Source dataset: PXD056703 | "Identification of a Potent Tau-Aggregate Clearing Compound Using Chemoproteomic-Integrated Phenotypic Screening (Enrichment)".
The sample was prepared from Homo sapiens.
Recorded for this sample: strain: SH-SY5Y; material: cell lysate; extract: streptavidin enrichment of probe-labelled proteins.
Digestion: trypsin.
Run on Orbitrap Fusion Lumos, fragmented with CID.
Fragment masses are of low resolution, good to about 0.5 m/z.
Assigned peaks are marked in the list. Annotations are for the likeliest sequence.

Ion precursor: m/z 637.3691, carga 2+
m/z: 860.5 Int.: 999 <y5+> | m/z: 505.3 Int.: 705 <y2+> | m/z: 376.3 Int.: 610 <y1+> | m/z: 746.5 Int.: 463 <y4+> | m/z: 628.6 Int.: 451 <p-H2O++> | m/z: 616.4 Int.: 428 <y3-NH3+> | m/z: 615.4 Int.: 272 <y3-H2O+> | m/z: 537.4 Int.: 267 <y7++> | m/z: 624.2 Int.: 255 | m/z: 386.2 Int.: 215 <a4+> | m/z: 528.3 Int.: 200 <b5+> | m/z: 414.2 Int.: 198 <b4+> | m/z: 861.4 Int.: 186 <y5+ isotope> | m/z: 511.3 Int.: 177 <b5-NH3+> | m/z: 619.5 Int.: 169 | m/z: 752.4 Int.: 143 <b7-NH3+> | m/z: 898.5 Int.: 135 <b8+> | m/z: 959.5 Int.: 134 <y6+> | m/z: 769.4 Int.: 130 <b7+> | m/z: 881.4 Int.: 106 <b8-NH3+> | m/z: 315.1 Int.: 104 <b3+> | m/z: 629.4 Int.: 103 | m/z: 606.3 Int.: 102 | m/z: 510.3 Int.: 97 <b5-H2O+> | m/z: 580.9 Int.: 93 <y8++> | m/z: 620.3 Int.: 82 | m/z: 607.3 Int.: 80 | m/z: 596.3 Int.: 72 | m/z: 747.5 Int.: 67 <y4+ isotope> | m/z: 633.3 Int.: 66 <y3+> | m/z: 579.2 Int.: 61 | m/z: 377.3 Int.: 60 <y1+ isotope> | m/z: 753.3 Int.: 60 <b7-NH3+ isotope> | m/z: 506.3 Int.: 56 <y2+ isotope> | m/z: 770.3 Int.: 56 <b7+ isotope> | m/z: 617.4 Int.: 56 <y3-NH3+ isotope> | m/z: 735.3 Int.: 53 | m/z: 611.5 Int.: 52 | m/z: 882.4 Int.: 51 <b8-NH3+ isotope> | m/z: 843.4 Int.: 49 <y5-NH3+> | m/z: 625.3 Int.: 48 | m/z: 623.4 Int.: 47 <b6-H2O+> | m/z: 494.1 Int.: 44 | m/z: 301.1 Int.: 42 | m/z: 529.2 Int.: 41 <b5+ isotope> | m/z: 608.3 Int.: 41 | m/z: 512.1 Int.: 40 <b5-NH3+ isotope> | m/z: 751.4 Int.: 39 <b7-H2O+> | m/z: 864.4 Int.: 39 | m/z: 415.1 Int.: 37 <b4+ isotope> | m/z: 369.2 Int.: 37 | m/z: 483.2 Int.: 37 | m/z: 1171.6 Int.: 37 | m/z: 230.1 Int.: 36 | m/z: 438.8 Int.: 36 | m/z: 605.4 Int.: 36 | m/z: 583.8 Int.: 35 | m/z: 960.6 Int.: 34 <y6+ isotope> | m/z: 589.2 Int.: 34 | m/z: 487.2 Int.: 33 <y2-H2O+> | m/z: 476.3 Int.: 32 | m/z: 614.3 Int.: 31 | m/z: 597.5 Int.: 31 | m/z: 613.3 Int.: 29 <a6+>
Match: LSNVNLQEK[+229.1629]
Posterior probability: 99%
Molecular formula: C52[13C]4H97N14[15N]O18
Theoretical neutral mass: 1272.7241 Da
Share of listed intensity explained: 81%
Cleavages seen: 8 of 8
Source protein: Nucleolar complex protein 2 homolog (NOC2L, Q9Y3T9)
Location: 508-516
Protein's organism: Homo sapiens
Observed mass: 1272.724 Da